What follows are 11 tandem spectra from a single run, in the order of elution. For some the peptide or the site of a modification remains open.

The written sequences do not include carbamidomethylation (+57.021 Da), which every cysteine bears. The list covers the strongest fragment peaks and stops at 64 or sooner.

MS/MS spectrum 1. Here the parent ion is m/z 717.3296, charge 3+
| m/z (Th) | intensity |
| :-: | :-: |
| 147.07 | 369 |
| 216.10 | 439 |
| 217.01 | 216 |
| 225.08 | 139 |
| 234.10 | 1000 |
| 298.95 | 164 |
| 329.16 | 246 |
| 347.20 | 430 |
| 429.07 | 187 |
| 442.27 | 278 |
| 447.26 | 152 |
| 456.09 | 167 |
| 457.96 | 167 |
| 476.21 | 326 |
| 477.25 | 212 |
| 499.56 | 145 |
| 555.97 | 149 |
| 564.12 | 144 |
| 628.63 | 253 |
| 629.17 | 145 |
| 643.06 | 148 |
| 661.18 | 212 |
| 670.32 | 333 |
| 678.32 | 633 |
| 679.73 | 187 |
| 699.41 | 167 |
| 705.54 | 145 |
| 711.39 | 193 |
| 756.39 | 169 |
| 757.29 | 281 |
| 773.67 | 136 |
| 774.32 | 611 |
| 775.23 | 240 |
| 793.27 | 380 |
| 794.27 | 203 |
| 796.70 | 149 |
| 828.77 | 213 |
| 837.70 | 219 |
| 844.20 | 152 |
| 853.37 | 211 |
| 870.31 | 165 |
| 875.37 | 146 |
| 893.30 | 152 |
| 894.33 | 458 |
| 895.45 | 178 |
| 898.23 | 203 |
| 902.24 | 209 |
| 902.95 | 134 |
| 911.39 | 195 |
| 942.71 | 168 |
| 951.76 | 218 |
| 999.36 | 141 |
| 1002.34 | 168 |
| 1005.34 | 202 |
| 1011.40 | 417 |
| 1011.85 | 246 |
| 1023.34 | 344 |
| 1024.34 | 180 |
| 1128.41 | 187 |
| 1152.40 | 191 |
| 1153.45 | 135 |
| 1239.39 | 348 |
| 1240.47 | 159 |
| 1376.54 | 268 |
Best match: KTSQLTDHSEETN(deam)SDELSK
Confidence: high, 98%
Precursor error: +0.5 ppm
Peak identities:
- 147.07: y(1)+
- 216.10: y(2)-H2O+
- 234.10: y(2)+
- 329.16: y(3)-H2O+
- 347.20: y(3)+
- 456.09: b(8)++
- 476.21: y(4)+
- 499.56: b(9)++
- 564.12: b(10)++
- 628.63: b(11)++
- 670.32: b(12)-H2O++
- 678.32: y(6)+
- 679.73: b(12)++ or y(12)-H2O++
- 711.39: prec-H2O+++
- 756.39: b(7)-H2O+
- 757.29: b(7)-NH3+
- 774.32: b(7)+
- 775.23: b(7)+ isotope
- 793.27: y(7)+
- 794.27: y(7)+ isotope
- 796.70: y(14)++
- 828.77: b(15)-H2O++
- 837.70: b(15)++
- 853.37: y(15)++
- 893.30: b(16)-H2O++ or b(8)-H2O+
- 894.33: y(8)+
- 895.45: y(8)+ isotope
- 902.24: b(16)++
- 911.39: b(8)+
- 1002.34: b(18)++ or y(18)-H2O++
- 1005.34: y(9)-H2O+
- 1011.40: y(18)++
- 1023.34: y(9)+
- 1024.34: y(9)+ isotope
- 1152.40: y(10)+
- 1153.45: y(10)+ isotope
- 1239.39: y(11)+
- 1240.47: y(11)+ isotope
- 1376.54: y(12)+

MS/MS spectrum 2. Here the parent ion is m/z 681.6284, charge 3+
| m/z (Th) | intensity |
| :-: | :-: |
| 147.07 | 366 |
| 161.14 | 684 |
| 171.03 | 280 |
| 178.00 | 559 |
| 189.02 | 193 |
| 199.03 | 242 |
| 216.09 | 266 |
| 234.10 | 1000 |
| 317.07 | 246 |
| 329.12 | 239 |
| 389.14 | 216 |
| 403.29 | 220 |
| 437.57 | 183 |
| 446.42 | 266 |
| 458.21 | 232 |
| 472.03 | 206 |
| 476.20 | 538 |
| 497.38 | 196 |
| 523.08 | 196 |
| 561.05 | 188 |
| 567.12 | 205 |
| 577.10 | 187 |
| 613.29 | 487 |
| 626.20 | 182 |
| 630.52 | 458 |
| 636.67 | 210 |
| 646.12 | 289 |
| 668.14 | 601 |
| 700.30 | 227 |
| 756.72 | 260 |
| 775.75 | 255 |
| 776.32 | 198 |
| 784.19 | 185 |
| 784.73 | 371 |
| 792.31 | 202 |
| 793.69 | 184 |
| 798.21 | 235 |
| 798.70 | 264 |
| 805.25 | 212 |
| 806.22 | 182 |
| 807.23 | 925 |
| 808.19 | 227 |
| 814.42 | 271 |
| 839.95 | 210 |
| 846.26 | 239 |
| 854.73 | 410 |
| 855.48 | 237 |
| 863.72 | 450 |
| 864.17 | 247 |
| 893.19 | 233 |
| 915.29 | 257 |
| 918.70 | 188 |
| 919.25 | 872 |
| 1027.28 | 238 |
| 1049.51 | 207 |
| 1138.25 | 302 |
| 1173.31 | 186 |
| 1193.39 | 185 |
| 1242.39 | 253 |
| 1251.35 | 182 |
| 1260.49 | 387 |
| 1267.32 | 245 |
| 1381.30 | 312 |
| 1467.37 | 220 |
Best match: TSQLTDHSEETNSDELSK with a sodium ion in place of a proton (+21.982 Da); the site is not settled
Confidence: fairly high, 90%
Peak identities:
- 147.07: y(1)+
- 161.14: a(2)+
- 171.03: b(2)-H2O+
- 189.02: b(2)+
- 216.09: y(2)-H2O+
- 234.10: y(2)+
- 317.07: b(3)+
- 329.12: y(3)-H2O+
- 458.21: y(4)-H2O+ or y(8)++
- 476.20: y(4)+
- 523.08: y(9)++
- 613.29: y(5)+
- 630.52: y(11)++
- 646.12: b(6)+
- 700.30: y(6)+
- 756.72: y(13)++
- 775.75: b(14)-NH3++ or b(14)-H2O++
- 784.73: b(14)++
- 807.23: y(14)++
- 814.42: y(7)+
- 839.95: b(15)-H2O++
- 863.72: y(15)++
- 915.29: y(8)+
- 1173.31: y(10)+
- 1260.49: y(11)+

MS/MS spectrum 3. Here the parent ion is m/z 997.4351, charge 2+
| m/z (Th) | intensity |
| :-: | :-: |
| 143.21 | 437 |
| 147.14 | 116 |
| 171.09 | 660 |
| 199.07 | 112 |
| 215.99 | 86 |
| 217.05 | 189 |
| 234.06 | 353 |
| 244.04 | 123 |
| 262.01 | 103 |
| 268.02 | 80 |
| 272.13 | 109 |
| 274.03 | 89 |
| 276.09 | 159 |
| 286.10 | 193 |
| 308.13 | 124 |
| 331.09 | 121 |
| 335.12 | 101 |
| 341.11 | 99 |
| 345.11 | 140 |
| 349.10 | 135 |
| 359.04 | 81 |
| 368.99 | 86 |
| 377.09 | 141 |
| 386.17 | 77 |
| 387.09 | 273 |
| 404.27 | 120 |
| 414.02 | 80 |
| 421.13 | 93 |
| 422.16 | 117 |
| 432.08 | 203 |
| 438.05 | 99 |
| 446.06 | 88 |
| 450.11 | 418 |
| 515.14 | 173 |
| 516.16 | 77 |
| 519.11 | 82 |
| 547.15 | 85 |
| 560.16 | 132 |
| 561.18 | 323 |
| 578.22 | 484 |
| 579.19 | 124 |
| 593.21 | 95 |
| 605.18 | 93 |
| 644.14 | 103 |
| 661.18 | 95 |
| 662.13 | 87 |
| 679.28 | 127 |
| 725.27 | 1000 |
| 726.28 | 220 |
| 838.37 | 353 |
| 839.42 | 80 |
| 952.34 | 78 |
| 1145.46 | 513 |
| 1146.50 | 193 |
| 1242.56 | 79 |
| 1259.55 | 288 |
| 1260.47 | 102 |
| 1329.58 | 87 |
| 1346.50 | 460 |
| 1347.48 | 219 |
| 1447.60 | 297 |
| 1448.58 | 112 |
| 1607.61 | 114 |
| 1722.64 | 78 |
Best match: AVTDCTSNFCLFQS(fo)TSK
Confidence: low, 55%
Close rivals: AVTDCTSNFCLFQST(fo)SK (very low, 20%); AVTDCTSNFCLFQSTS(fo)K (very low, 15%)
Positional isomers that this scan does not fully resolve.
Peak identities (first sequence):
- 143.21: a(2)+
- 147.14: y(1)+
- 171.09: b(2)+
- 215.99: y(2)-H2O+
- 217.05: y(2)-NH3+
- 234.06: y(2)+
- 244.04: a(3)+
- 272.13: b(3)+
- 335.12: y(3)+
- 359.04: a(4)+
- 368.99: b(4)-H2O+
- 387.09: b(4)+
- 432.08: y(4)-H2O+
- 450.11: y(4)+
- 519.11: a(5)+
- 547.15: b(5)+
- 560.16: y(5)-H2O+
- 561.18: y(5)-NH3+
- 578.22: y(5)+
- 579.19: y(5)+ isotope
- 725.27: y(6)+
- 726.28: y(6)+ isotope
- 838.37: y(7)+
- 839.42: y(7)+ isotope
- 1145.46: y(9)+
- 1146.50: y(9)+ isotope
- 1242.56: y(10)-NH3+
- 1259.55: y(10)+
- 1260.47: y(10)+ isotope
- 1329.58: y(11)-NH3+
- 1346.50: y(11)+
- 1347.48: y(11)+ isotope
- 1447.60: y(12)+
- 1448.58: y(12)+ isotope
- 1607.61: y(13)+
- 1722.64: y(14)+

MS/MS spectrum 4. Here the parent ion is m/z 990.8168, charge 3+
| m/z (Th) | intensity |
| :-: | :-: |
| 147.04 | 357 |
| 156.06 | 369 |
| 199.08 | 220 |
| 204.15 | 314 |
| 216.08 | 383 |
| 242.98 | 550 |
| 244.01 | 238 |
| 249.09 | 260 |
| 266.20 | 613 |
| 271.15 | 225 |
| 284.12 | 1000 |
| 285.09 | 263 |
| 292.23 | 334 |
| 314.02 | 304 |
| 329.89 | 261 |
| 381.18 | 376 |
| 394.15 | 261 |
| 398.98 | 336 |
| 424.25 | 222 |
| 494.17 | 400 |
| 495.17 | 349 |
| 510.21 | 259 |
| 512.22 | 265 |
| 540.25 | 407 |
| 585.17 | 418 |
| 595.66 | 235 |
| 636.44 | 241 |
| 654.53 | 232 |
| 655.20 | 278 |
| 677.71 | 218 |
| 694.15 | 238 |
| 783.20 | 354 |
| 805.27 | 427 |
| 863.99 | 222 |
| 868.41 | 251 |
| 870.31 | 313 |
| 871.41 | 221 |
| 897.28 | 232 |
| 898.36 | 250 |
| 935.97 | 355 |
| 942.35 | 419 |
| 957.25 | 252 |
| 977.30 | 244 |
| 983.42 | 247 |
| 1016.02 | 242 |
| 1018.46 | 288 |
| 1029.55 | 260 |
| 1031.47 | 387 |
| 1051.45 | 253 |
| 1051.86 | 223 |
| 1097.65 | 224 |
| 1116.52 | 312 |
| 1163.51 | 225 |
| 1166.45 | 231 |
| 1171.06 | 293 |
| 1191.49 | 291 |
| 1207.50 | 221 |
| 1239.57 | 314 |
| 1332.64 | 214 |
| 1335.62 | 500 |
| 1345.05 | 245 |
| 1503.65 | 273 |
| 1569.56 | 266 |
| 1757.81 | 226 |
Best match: IESQENSKLSQ(deam)EFHSLEDKLDLDHK
Confidence: low, 55%
Close rivals: IESQENSKLSQEFHSLEDKLDLDHK isolated at M+1 (very low, 10%)
The extra dalton could be deamidation or an isotope peak.
Peak identities (first sequence):
- 147.04: y(1)+
- 242.98: b(2)+
- 284.12: y(2)+
- 314.02: y(5)++
- 398.98: y(3)+
- 494.17: y(4)-H2O+
- 512.22: y(4)+
- 868.41: y(7)+
- 898.36: b(8)-H2O+
- 942.35: b(24)+++
- 983.42: y(8)+
- 1029.55: b(9)+
- 1051.86: b(18)++
- 1116.52: b(10)+
- 1163.51: b(20)-H2O++
- 1207.50: y(10)-H2O+
- 1503.65: b(13)-H2O+

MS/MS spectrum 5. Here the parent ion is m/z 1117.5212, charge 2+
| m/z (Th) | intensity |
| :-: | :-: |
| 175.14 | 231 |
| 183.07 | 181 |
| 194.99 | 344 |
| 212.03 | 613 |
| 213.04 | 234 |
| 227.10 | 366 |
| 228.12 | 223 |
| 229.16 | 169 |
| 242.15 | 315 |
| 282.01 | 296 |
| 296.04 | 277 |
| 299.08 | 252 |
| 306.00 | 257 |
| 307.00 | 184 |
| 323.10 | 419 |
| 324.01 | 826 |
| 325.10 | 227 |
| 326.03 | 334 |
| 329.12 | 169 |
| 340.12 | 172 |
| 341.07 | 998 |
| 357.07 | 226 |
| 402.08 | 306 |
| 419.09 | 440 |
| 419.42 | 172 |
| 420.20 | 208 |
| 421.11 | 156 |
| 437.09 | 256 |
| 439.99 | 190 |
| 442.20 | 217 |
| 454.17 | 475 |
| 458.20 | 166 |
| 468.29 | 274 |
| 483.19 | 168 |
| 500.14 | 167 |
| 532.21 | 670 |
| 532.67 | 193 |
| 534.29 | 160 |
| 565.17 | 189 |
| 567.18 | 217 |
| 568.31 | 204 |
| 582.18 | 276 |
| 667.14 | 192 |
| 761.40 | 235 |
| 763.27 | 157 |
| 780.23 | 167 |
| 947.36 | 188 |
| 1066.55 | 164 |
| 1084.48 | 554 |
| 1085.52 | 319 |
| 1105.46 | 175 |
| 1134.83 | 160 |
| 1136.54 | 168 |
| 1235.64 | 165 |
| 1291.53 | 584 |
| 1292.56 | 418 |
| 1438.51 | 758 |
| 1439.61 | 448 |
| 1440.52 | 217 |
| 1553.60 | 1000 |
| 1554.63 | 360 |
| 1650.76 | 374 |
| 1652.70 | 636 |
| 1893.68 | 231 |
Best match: NPELQVDFGT(fo)GTGEGGDIPFR
Confidence: low, 50%
Close rivals: NPELQVDFGTGT(fo)GEGGDIPFR (very low, 35%)
Positional isomers that this scan does not fully resolve.
Peak identities (first sequence):
- 175.14: y(1)+
- 194.99: b(2)-NH3+
- 212.03: b(2)+
- 323.10: b(3)-H2O+
- 324.01: b(3)-NH3+
- 341.07: b(3)+
- 419.09: y(3)+
- 437.09: b(4)-NH3+
- 454.17: b(4)+
- 532.21: y(4)+
- 565.17: b(5)-NH3+
- 582.18: b(5)+
- 761.40: y(7)+
- 947.36: y(9)+
- 1105.46: y(11)+
- 1291.53: y(13)+
- 1292.56: y(13)+ isotope
- 1438.51: y(14)+
- 1439.61: y(14)+ isotope
- 1553.60: y(15)+
- 1554.63: y(15)+ isotope
- 1652.70: y(16)+
- 1893.68: y(18)+

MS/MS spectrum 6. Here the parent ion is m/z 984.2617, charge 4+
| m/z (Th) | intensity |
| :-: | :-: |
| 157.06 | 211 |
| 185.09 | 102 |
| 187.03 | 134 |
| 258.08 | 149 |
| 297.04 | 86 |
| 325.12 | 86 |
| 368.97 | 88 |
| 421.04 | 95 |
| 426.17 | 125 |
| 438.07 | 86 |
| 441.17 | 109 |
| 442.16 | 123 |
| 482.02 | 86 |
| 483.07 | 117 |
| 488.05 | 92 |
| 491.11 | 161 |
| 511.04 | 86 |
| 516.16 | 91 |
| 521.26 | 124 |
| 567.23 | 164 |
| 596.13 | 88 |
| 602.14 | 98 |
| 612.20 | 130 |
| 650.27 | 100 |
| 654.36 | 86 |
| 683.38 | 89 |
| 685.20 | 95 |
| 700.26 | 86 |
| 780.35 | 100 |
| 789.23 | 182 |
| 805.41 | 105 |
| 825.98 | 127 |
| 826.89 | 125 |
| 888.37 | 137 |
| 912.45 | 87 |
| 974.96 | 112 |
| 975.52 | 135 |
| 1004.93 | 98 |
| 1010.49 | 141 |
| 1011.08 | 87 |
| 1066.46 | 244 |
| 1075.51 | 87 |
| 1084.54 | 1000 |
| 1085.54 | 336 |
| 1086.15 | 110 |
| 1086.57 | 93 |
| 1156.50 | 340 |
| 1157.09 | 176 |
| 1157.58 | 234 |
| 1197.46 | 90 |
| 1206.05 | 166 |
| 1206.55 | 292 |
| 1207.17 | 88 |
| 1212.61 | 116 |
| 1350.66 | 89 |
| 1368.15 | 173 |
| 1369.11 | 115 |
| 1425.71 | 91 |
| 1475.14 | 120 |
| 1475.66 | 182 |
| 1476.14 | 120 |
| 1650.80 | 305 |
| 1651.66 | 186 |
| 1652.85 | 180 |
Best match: no confident match

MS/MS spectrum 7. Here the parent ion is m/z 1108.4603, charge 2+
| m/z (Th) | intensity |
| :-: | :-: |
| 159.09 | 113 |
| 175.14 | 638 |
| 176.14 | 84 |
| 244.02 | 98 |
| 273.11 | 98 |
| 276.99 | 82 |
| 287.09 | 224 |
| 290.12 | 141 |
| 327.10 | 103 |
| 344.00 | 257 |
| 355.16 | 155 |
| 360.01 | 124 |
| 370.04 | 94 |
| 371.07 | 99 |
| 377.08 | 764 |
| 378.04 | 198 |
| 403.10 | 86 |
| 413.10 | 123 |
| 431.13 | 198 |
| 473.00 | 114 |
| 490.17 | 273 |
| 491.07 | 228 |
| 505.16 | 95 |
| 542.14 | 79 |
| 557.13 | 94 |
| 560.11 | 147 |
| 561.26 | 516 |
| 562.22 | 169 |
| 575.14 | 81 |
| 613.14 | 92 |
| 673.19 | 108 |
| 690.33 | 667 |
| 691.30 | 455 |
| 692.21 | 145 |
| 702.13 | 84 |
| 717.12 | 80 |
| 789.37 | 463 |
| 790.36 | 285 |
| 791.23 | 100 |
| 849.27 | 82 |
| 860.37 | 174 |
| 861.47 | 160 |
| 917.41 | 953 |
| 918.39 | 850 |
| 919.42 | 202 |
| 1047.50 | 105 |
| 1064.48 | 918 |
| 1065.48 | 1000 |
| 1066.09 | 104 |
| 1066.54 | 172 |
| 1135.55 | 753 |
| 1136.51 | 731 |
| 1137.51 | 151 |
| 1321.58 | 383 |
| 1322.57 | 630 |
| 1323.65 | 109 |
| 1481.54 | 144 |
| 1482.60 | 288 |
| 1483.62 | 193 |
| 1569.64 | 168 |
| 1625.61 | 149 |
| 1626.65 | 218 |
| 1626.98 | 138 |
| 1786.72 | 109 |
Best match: (carb)-DQGSCGSCWAFGAVEAISDR
Confidence: medium, 80%
Peak identities:
- 175.14: y(1)+
- 273.11: y(2)-NH3+
- 287.09: b(2)+
- 290.12: y(2)+
- 327.10: b(3)-NH3+
- 344.00: b(3)+
- 377.08: y(3)+
- 378.04: y(3)+ isotope
- 403.10: a(4)+
- 413.10: b(4)-H2O+
- 431.13: b(4)+
- 490.17: y(4)+
- 561.26: y(5)+
- 562.22: y(5)+ isotope
- 673.19: y(6)-NH3+
- 690.33: y(6)+
- 717.12: b(7)-H2O+
- 789.37: y(7)+
- 790.36: y(7)+ isotope
- 860.37: y(8)+
- 917.41: y(9)+
- 1047.50: y(10)-NH3+
- 1064.48: y(10)+
- 1135.55: y(11)+
- 1321.58: y(12)+
- 1481.54: y(13)+
- 1625.61: y(15)+

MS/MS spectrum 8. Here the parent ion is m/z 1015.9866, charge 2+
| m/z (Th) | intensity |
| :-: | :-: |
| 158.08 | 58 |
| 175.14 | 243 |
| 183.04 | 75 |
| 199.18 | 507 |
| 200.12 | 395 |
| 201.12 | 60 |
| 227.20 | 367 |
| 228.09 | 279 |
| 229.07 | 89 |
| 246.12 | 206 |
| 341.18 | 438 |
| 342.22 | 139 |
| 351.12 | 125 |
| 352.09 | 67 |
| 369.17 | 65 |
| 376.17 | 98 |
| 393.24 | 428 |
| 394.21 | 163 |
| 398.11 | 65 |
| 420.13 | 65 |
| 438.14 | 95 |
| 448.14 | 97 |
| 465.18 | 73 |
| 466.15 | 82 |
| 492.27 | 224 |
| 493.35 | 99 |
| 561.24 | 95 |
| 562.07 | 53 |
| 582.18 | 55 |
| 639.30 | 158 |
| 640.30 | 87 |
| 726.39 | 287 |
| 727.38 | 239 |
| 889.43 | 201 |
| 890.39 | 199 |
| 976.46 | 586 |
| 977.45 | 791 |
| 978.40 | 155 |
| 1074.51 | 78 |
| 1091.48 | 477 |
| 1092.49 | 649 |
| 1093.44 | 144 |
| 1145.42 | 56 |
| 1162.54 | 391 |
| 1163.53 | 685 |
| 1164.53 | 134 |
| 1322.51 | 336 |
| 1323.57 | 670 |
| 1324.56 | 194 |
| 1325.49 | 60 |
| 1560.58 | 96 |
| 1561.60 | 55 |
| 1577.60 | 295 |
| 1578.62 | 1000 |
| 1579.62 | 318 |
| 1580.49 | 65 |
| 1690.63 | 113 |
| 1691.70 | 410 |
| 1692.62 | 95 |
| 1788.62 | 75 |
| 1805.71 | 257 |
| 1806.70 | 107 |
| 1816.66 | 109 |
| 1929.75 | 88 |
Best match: no confident match

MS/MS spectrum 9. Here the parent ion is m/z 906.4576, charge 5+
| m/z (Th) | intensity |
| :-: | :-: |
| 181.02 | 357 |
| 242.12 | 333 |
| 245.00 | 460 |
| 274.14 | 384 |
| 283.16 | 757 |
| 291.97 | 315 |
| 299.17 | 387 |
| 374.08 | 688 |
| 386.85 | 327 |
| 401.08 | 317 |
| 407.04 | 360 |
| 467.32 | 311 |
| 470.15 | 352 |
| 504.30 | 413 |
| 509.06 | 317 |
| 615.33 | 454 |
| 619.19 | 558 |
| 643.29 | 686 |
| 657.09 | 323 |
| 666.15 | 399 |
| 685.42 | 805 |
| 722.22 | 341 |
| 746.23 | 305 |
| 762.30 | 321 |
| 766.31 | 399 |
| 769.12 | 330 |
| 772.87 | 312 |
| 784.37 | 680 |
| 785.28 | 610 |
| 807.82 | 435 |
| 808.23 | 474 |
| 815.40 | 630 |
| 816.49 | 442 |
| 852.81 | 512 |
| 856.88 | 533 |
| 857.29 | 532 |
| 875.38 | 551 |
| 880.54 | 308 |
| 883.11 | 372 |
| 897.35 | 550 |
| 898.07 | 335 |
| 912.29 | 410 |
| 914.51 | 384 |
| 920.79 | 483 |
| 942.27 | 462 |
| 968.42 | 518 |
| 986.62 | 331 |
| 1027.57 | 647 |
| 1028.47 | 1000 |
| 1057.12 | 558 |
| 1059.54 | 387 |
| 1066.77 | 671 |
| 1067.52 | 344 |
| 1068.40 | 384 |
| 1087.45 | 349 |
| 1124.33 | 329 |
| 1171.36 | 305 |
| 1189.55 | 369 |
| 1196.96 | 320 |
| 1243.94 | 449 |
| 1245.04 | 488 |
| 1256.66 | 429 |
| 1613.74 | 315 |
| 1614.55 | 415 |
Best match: unknown

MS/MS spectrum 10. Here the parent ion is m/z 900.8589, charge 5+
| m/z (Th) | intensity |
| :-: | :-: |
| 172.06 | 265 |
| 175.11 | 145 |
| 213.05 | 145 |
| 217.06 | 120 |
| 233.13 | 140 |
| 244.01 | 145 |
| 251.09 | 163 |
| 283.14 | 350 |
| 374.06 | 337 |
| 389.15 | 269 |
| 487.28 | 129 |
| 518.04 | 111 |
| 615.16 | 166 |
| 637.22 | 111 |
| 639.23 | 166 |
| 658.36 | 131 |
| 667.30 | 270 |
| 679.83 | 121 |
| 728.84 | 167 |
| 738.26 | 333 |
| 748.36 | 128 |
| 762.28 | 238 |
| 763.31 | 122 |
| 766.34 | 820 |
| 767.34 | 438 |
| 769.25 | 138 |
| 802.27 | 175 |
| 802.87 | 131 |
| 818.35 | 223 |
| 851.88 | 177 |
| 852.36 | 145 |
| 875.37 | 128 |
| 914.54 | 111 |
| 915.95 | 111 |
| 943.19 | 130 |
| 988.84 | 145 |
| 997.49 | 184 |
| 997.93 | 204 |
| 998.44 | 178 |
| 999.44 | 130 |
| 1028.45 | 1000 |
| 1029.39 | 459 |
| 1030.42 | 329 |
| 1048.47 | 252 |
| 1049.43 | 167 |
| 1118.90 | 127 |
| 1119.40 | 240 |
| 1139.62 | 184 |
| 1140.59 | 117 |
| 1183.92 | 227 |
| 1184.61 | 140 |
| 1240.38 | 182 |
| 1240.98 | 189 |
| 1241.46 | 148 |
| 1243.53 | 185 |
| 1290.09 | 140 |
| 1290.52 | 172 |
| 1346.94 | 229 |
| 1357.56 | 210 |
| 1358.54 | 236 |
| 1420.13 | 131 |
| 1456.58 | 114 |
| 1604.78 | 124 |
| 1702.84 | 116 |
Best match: LHTD(-h2o)AFVPGQPFELQFLVLENEYQVFVNSKPICQFAHR
Confidence: medium, 75%
Close rivals: LHT(-h2o)DAFVPGQPFELQFLVLENEYQVFVNSKPICQFAHR (very low, 15%)
Positional isomers that this scan does not fully resolve.
Peak identities (first sequence):
- 175.11: y(1)+
- 233.13: b(2)-H2O+
- 251.09: b(2)+
- 639.23: a(6)+
- 658.36: y(5)+
- 667.30: b(6)+
- 728.84: y(12)++
- 748.36: b(7)-H2O+
- 766.34: b(7)+
- 767.34: b(7)+ isotope
- 818.35: y(6)+
- 851.88: y(14)++
- 915.95: y(15)++
- 997.49: y(16)++
- 1028.45: y(8)+
- 1029.39: y(8)+ isotope
- 1048.47: b(10)+
- 1049.43: b(10)+ isotope
- 1119.40: y(27)+++ or y(18)++
- 1139.62: y(9)-NH3+
- 1140.59: y(9)-NH3+ isotope
- 1183.92: y(19)++
- 1240.38: y(20)++
- 1243.53: y(10)+
- 1290.09: y(21)++
- 1357.56: y(11)+
- 1420.13: y(23)++
- 1456.58: y(12)+
- 1604.78: y(26)++
- 1702.84: y(14)+

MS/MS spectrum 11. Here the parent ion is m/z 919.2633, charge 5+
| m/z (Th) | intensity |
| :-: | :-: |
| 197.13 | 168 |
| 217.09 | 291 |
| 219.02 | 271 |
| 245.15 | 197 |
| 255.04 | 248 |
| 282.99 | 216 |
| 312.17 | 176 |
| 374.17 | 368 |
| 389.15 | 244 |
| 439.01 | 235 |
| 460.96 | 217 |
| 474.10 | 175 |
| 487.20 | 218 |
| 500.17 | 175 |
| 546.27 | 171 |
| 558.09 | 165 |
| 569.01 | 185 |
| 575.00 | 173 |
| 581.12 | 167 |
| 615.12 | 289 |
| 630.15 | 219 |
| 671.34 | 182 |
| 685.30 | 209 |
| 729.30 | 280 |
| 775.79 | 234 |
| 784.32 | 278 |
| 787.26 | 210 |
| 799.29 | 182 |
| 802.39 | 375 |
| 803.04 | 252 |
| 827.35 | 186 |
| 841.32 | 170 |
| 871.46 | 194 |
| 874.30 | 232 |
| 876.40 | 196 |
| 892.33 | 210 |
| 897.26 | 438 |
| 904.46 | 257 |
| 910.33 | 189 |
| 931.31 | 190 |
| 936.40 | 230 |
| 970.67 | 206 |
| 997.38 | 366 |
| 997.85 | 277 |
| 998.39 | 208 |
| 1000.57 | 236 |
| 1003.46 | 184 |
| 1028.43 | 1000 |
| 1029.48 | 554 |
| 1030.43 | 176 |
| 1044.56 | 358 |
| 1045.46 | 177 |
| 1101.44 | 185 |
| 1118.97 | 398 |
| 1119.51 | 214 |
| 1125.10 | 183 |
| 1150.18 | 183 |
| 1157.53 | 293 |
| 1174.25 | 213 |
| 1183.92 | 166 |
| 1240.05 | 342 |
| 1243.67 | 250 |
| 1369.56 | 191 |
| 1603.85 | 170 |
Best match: VRTDAFM(ox)PGQSFELRFLVLENEYQVFVNSKPICQFAHR isolated at M+3
Confidence: low, 55%
Close rivals: VRTDAFMP(ox)GQSFELRFLVLENEYQVFVNSKPICQFAHR isolated at M+3 (very low, 30%)
Positional isomers that this scan does not fully resolve.
Peak identities (first sequence):
- 312.17: y(2)+
- 802.39: y(13)++
- 827.35: y(20)+++
- 876.40: b(15)++
- 931.31: y(7)+
- 1028.43: y(8)+
- 1029.48: y(8)+ isotope
- 1101.44: b(10)-H2O+
- 1118.97: y(18)++
- 1119.51: b(10)+
- 1183.92: y(19)++
- 1240.05: y(20)++
- 1243.67: y(10)+
- 1603.85: y(13)+

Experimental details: Protease: trypsin. Spectra were acquired by HCD fragmentation. Expect fragment mass errors of up to 0.5 m/z.